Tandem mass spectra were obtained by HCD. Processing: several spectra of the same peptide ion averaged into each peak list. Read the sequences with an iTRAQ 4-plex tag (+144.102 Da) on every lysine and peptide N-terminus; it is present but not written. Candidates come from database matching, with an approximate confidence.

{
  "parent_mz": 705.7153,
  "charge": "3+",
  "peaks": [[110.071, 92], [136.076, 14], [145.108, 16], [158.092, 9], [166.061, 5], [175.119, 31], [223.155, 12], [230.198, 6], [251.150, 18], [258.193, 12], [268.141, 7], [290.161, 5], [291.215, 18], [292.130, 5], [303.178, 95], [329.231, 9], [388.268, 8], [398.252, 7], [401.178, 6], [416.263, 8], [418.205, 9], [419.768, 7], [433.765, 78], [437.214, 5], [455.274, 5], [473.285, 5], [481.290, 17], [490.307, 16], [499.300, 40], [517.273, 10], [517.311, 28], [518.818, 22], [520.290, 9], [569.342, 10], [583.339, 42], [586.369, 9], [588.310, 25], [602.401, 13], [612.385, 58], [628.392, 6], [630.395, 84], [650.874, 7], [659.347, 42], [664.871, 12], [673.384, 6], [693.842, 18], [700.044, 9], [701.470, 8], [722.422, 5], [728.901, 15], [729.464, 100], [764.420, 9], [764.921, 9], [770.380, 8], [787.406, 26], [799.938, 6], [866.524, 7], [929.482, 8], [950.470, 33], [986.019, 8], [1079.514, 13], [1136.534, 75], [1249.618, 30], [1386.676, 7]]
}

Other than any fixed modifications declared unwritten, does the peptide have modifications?
No modifications to list.

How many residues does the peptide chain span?
A total of 19 residues.

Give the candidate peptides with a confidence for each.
{"LASTLVHLGEYQAAVDGAR": "99%"}

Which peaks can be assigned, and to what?
mz,ion
175.119,y1
303.178,y3
418.205,y4
517.273,y5
588.310,y6
659.347,y7
787.406,y8
950.470,y9
1079.514,y10
1136.534,y11
1249.618,y12
1386.676,y13
693.842,y13 2+
929.482,y18 2+
258.193,b1
329.231,b2
416.263,b3
517.311,b4
630.395,b5
729.464,b6
866.524,b7
433.765,b7 2+
490.307,b8 2+
518.818,b9 2+
583.339,b10 2+
664.871,b11 2+
728.901,b12 2+
764.420,b13 2+
799.938,b14 2+
158.092,y1-NH3
401.178,y4-NH3
770.380,y8-NH3
398.252,b3-H2O
499.300,b4-H2O
612.385,b5-H2O
230.198,a1
388.268,a3
602.401,a5
701.470,a6
700.044,parent-NH3 3+
223.155,internal-HL-CO
251.150,internal-HL
292.130,internal-YQ
437.214,internal-HLGE
110.071,immonium H
136.076,immonium Y
145.108,cleaved tag
764.921,b13 2+ isotope

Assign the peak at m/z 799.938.
The peak at m/z 799.938 belongs to b14 2+, i.e. the first 14 residues (LASTLVHLGEYQAA), charge 2+.